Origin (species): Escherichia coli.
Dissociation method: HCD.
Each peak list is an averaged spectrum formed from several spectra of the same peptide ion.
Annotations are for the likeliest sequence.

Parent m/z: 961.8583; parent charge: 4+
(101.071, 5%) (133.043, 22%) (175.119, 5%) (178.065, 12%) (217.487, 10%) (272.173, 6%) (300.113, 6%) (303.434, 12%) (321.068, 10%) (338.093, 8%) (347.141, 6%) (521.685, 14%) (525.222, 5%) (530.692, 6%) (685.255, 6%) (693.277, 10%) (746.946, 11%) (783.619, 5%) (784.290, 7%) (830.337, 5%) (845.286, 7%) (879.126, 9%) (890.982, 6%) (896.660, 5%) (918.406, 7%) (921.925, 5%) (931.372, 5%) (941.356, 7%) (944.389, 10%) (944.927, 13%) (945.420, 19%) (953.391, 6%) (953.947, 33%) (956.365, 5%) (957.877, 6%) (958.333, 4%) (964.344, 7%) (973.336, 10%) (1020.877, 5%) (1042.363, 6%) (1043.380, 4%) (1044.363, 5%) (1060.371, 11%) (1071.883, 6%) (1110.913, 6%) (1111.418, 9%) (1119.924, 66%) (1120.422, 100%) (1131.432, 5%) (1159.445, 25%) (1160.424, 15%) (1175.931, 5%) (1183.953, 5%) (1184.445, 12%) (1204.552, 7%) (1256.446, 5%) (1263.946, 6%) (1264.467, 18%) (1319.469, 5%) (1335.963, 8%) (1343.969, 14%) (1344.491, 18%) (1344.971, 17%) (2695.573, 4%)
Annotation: 101.071 = Imm-Q, 133.043 = a(1), 175.119 = y(1), 272.173 = y(2), 300.113 = b(2)-NH3, 525.222 = b(4)-NH3, 685.255 = b(5)-NH3, 746.946 = y(17)+++, 830.337 = y(6), 845.286 = b(6)-NH3, 931.372 = y(7), 973.336 = b(7)-NH3, 1020.877 = y(15)++, 1043.380 = y(8)-NH3, 1110.913 = y(17)-H2O++, 1111.418 = y(17)-NH3++, 1119.924 = y(17)++, 1120.422 = y(17)++ M+1, 1183.953 = y(18)++, 1184.445 = y(18)++ M+1, 1263.946 = y(19)++, 1343.969 = y(20)++, 1344.491 = y(20)++ M+1, 1344.971 = y(20)++ M+2
Top candidate: C[+57.0215]RPQC[+57.0215]C[+57.0215]QPAC[+57.0215]C[+57.0215]QPTC[+57.0215]C[+57.0215]RPSC[+57.0215]C[+57.0215]ETTC[+57.0215]C[+57.0215]HPR [90%]
PTMs: carbamidomethylation on C1, carbamidomethylation on C5, carbamidomethylation on C6, carbamidomethylation on C10, carbamidomethylation on C11, carbamidomethylation on C15, carbamidomethylation on C16, carbamidomethylation on C20, carbamidomethylation on C21, carbamidomethylation on C25 and carbamidomethylation on C26; Molecular formula: C142H230N54O50S11; Monoisotopic mass: 3843.4043 Da; Matched intensity: 49%; Cleavages seen: 9 of 28; Residues whose order the peaks leave open: C1-A9, P13-T14, C15-E22, T24-H27